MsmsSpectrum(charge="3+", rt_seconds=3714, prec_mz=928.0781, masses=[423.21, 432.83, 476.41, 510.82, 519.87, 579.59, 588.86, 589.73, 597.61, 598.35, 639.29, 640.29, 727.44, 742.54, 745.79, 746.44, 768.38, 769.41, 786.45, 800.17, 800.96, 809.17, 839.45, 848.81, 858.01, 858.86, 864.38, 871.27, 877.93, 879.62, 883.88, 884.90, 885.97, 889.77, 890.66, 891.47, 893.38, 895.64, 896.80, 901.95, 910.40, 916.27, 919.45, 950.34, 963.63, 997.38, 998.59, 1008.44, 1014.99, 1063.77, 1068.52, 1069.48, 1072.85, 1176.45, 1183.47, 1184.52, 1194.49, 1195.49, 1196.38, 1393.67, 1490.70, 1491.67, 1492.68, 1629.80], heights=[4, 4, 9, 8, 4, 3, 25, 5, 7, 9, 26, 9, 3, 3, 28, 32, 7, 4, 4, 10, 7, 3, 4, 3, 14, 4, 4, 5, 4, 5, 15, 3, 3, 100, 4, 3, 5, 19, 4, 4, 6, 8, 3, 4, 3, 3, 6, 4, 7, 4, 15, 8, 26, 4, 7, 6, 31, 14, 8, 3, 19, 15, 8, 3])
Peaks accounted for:
b(5)^2+	432.83
b(6)^2+	476.41
b(7)-18^2+	510.82
b(7)^2+	519.87
y(5)	639.29
y(5) isotope	640.29
b(4)	727.44
y(14)^2+	745.79
y(6)	768.38
b(12)^2+	800.17
b(13)-98^2+	809.17
y(7)	839.45
b(13)^2+	858.01
b(5)	864.38
b(14)^2+	893.38
prec-98^3+	895.64
y(9)	997.38
y(10)	1068.52
y(10) isotope	1069.48
b(18)^2+	1072.85
y(11)	1183.47
y(11) isotope	1184.52
b(9)-98	1194.49
b(9)-98 isotope	1195.49
y(13)	1393.67
y(14)	1490.70
y(14) isotope	1491.67
Peptide call: (tmtpro)-TATC(mmts)HSSSS(ph)PPIDAASAEPYGFR, 0.60; (tmtpro)-TATC(mmts)HSS(ph)SSPPIDAASAEPYGFR, 0.20; (tmtpro)-TATC(mmts)HSSS(ph)SPPIDAASAEPYGFR, 0.10; (tmtpro)-TATC(mmts)HS(ph)SSSPPIDAASAEPYGFR, 0.05
Protein: Microtubule-associated protein 1B (MAP1B, P46821)
Species: Homo sapiens
Precursor neutral mass: 2781.212 Da

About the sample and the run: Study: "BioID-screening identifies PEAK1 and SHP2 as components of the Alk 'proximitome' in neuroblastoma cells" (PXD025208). The sample originates from Homo sapiens. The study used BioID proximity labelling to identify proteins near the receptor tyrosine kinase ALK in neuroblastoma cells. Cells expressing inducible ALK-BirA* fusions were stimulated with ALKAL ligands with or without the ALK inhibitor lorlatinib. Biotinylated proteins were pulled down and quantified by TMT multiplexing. Sample conditions: strain: neuroblastoma cell line expressing inducible ALK-BirA*; material: cells; extract: streptavidin pull-down of biotinylated proteins. Enzyme: trypsin. Acquisition: CID on Orbitrap Fusion Lumos. Low-resolution MS/MS; allow 0.5 m/z on fragment masses.